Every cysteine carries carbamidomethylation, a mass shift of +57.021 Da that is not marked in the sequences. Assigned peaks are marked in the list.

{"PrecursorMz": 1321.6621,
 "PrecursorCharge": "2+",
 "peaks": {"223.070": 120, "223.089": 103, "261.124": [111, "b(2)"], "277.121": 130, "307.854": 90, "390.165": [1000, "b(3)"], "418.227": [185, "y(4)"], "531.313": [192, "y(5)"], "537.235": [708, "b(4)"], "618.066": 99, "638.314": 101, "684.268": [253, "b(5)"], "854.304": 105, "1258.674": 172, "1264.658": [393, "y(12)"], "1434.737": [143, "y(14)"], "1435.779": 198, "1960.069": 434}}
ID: [Acetyl]-AFEFM[Oxidation]PGATVVGISYNNGVVLAAEK
Match probability: 90%
Mods: acetylation on the N-terminus and oxidation on M5 | Molecular formula: C120H184N28O37S | Calculated mass: 2641.3098 Da | Matched intensity: 66% | Cleavages seen: 8 of 24 | From protein: Proteasome subunit beta (psmB1, A0A060HGL0) | Location: 2-26 | Observed mass: 2641.310 Da | Stretches of unproven order: A1-F2, P6-V11, G12-I13, S14-V20, A22-K25

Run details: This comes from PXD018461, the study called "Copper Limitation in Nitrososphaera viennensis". The sample is from Nitrososphaera viennensis EN76. Recorded for this sample: strain: EN76; material: cells; treatment: copper limitation (TETA chelator); time: 13 days; extract: TRIzol protein extract. The protein sample was treated with trypsin for digestion. The experiment used Q Exactive Plus as its mass spectrometer. The software merged each recognised isotope cluster into one peak at charge 1.